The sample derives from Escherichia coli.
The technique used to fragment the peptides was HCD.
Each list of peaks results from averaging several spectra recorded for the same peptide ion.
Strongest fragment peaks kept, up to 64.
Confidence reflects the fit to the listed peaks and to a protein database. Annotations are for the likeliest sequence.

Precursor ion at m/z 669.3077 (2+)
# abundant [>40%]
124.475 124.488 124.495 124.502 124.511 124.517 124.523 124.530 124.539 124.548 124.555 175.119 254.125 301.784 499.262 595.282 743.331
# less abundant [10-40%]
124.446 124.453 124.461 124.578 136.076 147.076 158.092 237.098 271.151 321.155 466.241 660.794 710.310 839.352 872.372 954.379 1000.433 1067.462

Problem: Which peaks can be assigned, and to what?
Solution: 175.119 -> y1 | 466.241 -> y3 | 595.282 -> y4 | 710.310 -> y5 | 839.352 -> y6 | 954.379 -> y7 | 1067.462 -> y8 | 271.151 -> b2 | 499.262 -> b4 | 743.331 -> b6 | 872.372 -> b7 | 1000.433 -> b8 | 158.092 -> y1-17 | 321.155 -> y2-17 | 254.125 -> b2-17 | 660.794 -> parent-17^2 | 136.076 -> immonium Y

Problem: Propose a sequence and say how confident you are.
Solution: {"NRLDEDEQYR": "very high"}

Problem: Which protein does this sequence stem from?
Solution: Outer membrane protein assembly factor BamC (bamC, P0A903), residues 149 to 158.

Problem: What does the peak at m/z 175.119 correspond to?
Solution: The peak at m/z 175.119 belongs to y1, i.e. the last residue (R), charge 1+.